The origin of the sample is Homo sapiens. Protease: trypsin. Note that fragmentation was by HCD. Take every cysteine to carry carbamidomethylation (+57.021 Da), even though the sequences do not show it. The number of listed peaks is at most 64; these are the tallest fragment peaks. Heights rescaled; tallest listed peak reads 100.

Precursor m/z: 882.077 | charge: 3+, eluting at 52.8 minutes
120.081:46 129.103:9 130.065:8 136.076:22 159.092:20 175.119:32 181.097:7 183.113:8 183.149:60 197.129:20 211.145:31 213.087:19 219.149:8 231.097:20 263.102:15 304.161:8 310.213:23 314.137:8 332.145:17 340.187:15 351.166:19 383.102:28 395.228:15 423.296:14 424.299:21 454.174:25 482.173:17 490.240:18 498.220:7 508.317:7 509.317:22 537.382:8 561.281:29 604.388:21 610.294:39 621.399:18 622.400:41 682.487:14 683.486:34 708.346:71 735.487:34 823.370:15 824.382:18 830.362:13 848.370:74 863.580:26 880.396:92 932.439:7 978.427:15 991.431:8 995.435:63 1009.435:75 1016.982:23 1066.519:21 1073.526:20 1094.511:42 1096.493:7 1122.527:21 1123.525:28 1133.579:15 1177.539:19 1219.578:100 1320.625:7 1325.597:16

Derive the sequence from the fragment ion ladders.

Converting the precursor at m/z 882.077 (3+) to neutral mass gives 2643.209 Da.

Here is the y series, read from the C-terminus and starting from water plus a proton (19.018):
y1 175.119: +156.101 = R
y2 304.161: +129.042 = E
y3 490.240: +186.079 = W
y4 561.281: +71.041 = A
y5 708.346: +147.065 = F
y6 823.370: +115.024 = D
y7 880.396: +57.026 = G
y8 1009.435: +129.039 = E
y9 1122.527: +113.092 = L/I
y10 1219.578: +97.051 = P
y11 1320.625: +101.047 = T
Delta mass, final y ion to intact peptide (MH+): 1323.59 = an open gap

b fragments, read from the N-terminus, starting with one proton (1.007):
b 848.370: +847.363 = an open gap
b 995.435: +147.065 = F
b 1094.511: +99.076 = V

The complement of y 1320.625 lies 230.09 from b 1094.511: perhaps E + T (order unknown)

Combined: [847.363]FV[230.09]TPLEGDFAWER. These steps give only the mass of each gap. Leu and Ile weigh the same, so both are written L.

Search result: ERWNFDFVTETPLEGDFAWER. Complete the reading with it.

847.363: ERWNFD, 847.361 by calculation
230.09: TE, 230.090 by calculation
Peptide mass: 2643.203 Da (calculated).

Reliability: firm
Assigned peaks: 120.081 imm F | 159.092 imm W | 175.119 y1 | 183.149 internal PL-CO | 211.145 internal PL | 213.087 internal TE-H2O | 231.097 internal TE | 263.102 internal FD | 304.161 y2 | 314.137 internal TET-H2O | 332.145 internal TET | 340.187 internal PLE | 490.240 y3 | 498.220 b7 2+ | 561.281 y4 | 610.294 y10 2+ | 708.346 y5 | 823.370 y6 | 830.362 b6-H2O | 848.370 b6 | 880.396 y7 | 978.427 b7-NH3 | 991.431 y8-H2O | 995.435 b7 | 1009.435 y8 | 1094.511 b8 | 1122.527 y9 | 1123.525 y9 isotope | 1177.539 b9-H2O | 1219.578 y10 | 1320.625 y11